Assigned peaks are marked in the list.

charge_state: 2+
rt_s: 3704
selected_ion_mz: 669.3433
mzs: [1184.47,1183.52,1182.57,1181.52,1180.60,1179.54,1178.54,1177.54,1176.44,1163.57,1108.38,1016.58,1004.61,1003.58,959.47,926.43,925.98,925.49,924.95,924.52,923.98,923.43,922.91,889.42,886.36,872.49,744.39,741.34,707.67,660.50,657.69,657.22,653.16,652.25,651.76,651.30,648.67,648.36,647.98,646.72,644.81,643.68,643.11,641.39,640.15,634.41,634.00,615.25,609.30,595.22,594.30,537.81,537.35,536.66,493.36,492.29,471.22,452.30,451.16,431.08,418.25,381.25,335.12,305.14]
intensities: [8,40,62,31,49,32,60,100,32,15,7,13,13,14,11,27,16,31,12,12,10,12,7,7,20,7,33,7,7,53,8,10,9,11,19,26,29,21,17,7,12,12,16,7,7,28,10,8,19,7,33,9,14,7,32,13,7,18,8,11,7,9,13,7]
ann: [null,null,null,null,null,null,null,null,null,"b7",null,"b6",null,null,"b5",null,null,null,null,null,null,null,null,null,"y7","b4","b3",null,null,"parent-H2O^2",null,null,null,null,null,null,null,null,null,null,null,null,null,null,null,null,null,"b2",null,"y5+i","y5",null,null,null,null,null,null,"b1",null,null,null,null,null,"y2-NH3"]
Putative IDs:
1. [TMTpro]-FYEQSGFR - high
Calculated monoisotopic mass: 1336.6736 Da
Intensity explained: 18%
Cleavages seen: 7 of 7
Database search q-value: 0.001
Source protein: GCN5-related N-acetyltransferase (KY5_6486c, A0A291QJ42)
Taxon: Streptomyces formicae
Observed mass: 1336.672 Da
Order not fixed by the main ion series: none

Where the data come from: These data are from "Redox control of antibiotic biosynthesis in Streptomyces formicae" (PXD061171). The sample material stems from Streptomyces formicae. Experimental condition: material: whole-cell biomass; medium: SFM agar; time: 5 days growth. The proteins underwent trypsin digestion. The spectra come from Orbitrap Eclipse, and fragmentation was by CID. Fragment m/z values are accurate only to about 0.5.